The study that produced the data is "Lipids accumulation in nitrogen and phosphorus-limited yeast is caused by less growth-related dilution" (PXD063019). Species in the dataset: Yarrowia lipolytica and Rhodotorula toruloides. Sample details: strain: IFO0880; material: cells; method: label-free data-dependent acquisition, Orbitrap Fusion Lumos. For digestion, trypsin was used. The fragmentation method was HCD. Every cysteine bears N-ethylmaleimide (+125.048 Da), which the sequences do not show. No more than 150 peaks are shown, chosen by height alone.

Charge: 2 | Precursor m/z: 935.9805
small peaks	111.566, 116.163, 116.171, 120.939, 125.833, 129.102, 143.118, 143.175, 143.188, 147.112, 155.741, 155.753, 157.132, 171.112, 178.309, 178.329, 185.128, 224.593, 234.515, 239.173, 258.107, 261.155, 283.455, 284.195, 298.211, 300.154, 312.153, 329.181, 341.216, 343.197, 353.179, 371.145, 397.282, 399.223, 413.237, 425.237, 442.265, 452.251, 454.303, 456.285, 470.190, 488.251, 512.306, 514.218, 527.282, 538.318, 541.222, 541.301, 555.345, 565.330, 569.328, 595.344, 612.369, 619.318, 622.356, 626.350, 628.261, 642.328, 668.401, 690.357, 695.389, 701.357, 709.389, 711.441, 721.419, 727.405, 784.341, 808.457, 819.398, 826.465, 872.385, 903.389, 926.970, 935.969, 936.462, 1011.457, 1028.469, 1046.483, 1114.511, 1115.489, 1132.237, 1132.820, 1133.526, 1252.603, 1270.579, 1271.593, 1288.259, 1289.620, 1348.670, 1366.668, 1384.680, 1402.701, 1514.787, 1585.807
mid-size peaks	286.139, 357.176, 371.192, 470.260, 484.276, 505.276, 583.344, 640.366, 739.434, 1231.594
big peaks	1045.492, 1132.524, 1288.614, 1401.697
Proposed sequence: VADALLGVSPEEANPFNK
Assignment confidence: almost certain
PTMs: none | Monoisotopic mass: 1869.9472 Da | Intensity explained: 80% | Bonds covered: 14 of 17 | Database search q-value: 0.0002 | Neutral mass: 1869.946 Da
Fragment ions: 129.102 y1-H2O+, 143.118 a2+, 147.112 y1+, 157.132 int(AL-CO), 171.112 b2+, 185.128 int(AL), 258.107 int(ADA), 261.155 y2+, 284.195 int(LLG), 286.139 b3+, 298.211 int(ALL), 300.154 int(DAL), 329.181 a4+, 357.176 b4+, 371.192 int(ADAL), 413.237 int(DALL), 442.265 a5+, 452.251 b5-H2O+, 470.260 b5+, 488.251 y4-NH3+, 505.276 y4+, 541.222 int(PEEAN), 555.345 a6+, 565.330 b6-H2O+, 583.344 b6+, 612.369 a7+, 619.318 y5+, 622.356 b7-H2O+, 640.366 b7+, 690.357 y6+, 701.357 y13++, 711.441 a8+, 721.419 b8-H2O+, 739.434 b8+, 808.457 b9-H2O+, 819.398 y7+, 826.465 b9+, 926.970 precursor-H2O++, 1028.469 y9-NH3+, 1045.492 y9+, 1114.511 y10-H2O+, 1115.489 y10-NH3+, 1132.524 y10+, 1133.526 y10+ iso1, 1231.594 y11+, 1271.593 y12-NH3+, 1288.614 y12+, 1289.620 y12+ iso1, 1348.670 b14-H2O+, 1384.680 y13-NH3+, 1401.697 y13+, 1402.701 y13+ iso1, 1514.787 y14+, 1585.807 y15+